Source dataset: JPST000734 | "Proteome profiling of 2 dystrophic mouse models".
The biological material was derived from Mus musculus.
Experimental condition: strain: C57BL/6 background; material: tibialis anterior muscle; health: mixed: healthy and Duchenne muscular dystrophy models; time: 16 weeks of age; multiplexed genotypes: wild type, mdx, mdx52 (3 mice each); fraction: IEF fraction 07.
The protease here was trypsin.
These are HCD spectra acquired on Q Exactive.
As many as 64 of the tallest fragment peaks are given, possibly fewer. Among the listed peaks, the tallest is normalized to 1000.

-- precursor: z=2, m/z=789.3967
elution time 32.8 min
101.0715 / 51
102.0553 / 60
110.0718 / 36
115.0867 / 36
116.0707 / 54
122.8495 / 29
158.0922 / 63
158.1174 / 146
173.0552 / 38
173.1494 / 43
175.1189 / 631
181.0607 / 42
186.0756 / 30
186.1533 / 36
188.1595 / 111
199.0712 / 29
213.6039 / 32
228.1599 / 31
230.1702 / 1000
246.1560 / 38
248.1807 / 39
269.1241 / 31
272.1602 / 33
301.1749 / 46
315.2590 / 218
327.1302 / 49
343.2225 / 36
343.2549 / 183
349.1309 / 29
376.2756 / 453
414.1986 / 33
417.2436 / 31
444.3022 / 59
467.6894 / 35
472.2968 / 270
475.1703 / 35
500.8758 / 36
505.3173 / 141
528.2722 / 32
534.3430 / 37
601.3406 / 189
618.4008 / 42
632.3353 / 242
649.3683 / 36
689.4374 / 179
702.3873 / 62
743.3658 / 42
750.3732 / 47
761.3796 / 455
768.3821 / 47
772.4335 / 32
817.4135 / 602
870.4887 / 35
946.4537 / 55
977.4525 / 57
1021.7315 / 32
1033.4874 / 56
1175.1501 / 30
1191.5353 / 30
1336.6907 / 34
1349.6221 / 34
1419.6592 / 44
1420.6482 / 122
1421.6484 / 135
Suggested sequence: (+229.16)-LEETDESQLER, probability 99%
PTMs: a TMT 6/10/11-plex tag on the N-terminus | Chemical formula: C62[13C]4H109N16[15N]O27 | Monoisotopic mass: 1576.7783 Da | Share of listed intensity explained: 63% | Protein: Titin (Ttn, A2ASS6) | Location: 1449-1459 | Order taken from the database: L9-E10
Peaks accounted for:
101.0715 / 51 <Imm-Q>
102.0553 / 60 <Imm-E>
110.0718 / 36 <?>
115.0867 / 36 <?>
116.0707 / 54 <?>
122.8495 / 29 <?>
158.0922 / 63 <y1-NH3>
158.1174 / 146 <?>
173.0552 / 38 <?>
173.1494 / 43 <?>
175.1189 / 631 <y1>
181.0607 / 42 <?>
186.0756 / 30 <?>
186.1533 / 36 <?>
188.1595 / 111 <?>
199.0712 / 29 <?>
213.6039 / 32 <?>
228.1599 / 31 <?>
230.1702 / 1000 <whole tag>
246.1560 / 38 <?>
248.1807 / 39 <?>
269.1241 / 31 <?>
272.1602 / 33 <?>
301.1749 / 46 <?>
315.2590 / 218 <a1>
327.1302 / 49 <?>
343.2225 / 36 <?>
343.2549 / 183 <b1>
349.1309 / 29 <?>
376.2756 / 453 <?>
414.1986 / 33 <?>
417.2436 / 31 <y3>
444.3022 / 59 <a2>
467.6894 / 35 <?>
472.2968 / 270 <b2>
475.1703 / 35 <internal-EETD>
500.8758 / 36 <?>
505.3173 / 141 <?>
528.2722 / 32 <y4-NH3>
534.3430 / 37 <?>
601.3406 / 189 <b3>
618.4008 / 42 <?>
632.3353 / 242 <y5>
649.3683 / 36 <?>
689.4374 / 179 <?>
702.3873 / 62 <b4>
743.3658 / 42 <y6-H2O>
750.3732 / 47 <?>
761.3796 / 455 <y6>
768.3821 / 47 <?>
772.4335 / 32 <?>
817.4135 / 602 <b5>
870.4887 / 35 <?>
946.4537 / 55 <b6>
977.4525 / 57 <y8>
1021.7315 / 32 <?>
1033.4874 / 56 <b7>
1175.1501 / 30 <?>
1191.5353 / 30 <?>
1336.6907 / 34 <?>
1349.6221 / 34 <?>
1419.6592 / 44 <?>
1420.6482 / 122 <?>
1421.6484 / 135 <?>